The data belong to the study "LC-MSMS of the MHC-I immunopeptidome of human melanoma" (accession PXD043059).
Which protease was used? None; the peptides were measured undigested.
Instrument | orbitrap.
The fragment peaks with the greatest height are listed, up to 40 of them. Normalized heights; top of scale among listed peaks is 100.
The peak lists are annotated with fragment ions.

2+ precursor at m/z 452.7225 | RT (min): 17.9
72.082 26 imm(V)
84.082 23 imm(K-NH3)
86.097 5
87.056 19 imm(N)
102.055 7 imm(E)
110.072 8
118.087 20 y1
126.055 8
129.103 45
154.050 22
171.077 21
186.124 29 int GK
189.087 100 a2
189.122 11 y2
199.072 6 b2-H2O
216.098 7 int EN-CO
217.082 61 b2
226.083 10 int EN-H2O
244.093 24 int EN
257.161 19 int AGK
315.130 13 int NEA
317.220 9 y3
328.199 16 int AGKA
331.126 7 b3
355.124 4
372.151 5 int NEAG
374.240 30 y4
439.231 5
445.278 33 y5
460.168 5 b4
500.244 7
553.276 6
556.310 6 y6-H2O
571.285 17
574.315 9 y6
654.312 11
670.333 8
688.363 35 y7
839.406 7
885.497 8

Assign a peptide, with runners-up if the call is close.
SENEAGKAV [0.99]